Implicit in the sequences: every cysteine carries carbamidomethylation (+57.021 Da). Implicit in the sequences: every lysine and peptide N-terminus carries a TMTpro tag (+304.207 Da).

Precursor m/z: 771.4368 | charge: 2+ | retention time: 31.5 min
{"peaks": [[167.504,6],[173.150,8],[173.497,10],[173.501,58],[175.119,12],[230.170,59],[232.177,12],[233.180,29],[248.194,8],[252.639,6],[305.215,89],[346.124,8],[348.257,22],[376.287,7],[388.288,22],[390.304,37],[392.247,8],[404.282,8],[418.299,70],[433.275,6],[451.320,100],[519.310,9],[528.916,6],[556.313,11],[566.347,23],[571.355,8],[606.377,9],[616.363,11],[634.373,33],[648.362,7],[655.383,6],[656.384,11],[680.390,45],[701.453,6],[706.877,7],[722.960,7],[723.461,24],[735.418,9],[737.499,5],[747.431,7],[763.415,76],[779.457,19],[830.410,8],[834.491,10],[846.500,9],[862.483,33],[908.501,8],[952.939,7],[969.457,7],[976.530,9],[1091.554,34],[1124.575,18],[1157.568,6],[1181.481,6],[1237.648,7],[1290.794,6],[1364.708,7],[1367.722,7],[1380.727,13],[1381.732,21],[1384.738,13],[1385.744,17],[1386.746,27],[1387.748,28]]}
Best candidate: LSEEVNDK
Confidence in the match: 99%
Matched intensity: 52%
Backbone bonds with an ion: 6 of 7
Protein match: E3 UFM1-protein ligase 1 (Ufl1, B2GV24)
Neutral mass: 1540.859 Da
Matched peaks: 451.320 (y1), 305.215 (intact tag), 763.415 (b4), 418.299 (b1), 680.390 (y3), 390.304 (a1), 1091.554 (b7), 862.483 (b5), 634.373 (b3), 566.347 (y2), 779.457 (y4), 1124.575 (y7), 616.363 (b3-H2O), 834.491 (a5), 735.418 (a4), 606.377 (a3), 976.530 (b6), 346.124 (internal-SEE), 908.501 (y5)

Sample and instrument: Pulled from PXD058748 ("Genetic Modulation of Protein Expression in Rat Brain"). Material from Rattus norvegicus was analysed. The sample: material: whole brain. Protease for the digest: trypsin. The mass spectrometer used was Orbitrap Fusion, with HCD as the fragmentation method.